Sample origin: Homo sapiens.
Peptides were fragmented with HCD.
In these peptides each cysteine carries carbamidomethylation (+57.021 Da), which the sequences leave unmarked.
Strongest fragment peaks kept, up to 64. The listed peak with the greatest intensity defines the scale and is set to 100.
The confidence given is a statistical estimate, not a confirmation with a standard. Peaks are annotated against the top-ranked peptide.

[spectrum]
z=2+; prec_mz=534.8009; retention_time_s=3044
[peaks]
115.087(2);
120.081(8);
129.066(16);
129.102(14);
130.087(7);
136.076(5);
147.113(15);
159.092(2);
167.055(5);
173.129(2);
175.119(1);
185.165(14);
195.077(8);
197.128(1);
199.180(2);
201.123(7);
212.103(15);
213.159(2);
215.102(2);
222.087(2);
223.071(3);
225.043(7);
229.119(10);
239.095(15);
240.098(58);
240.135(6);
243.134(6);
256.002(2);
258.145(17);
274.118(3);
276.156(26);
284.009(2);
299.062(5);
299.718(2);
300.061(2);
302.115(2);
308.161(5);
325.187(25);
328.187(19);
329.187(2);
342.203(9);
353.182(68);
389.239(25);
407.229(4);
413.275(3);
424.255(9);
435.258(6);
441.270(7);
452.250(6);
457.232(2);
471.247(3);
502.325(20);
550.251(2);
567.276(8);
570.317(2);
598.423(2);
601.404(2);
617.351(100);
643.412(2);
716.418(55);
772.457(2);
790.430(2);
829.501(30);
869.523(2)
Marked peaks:
  147.11 y1 +K
  276.16 y2 +E
  389.24 y3 +I
  502.33 y4 +I
  617.35 y5 +D
  716.42 y6 +V
  829.50 y7 +L
  240.10 b2 +[Gln->pyro-Glu]-QQ
  353.18 b3 +L
  452.25 b4 +V
  567.28 b5 +D
  129.10 y1-H2O
  130.09 y1-NH3
  258.15 y2-H2O
  222.09 b2-H2O
  223.07 b2-NH3
  550.25 b5-NH3
  212.10 a2
  325.19 a3
  424.26 a4
  185.17 internal LV-CO
  201.12 internal DI-CO
  213.16 internal LV
  215.10 internal VD
  229.12 internal DI
  243.13 internal IE
  328.19 internal LVD
  342.20 internal DII
  441.27 internal LVDI
  471.25 internal DIIE
Putative peptide: [Gln->pyro-Glu]-QQLVDIIEK
Confidence: very strong
Modified residues: cyclisation to pyroglutamate on the N-terminus; Calculated monoisotopic mass: 1067.5863 Da; Error: +0.9 ppm; Explained intensity: 82%; Bonds covered: 7 of 8; Protein match: Proteasome activator complex subunit 3 (PSME3, P61289); Organism: Homo sapiens; Measured neutral mass: 1067.587 Da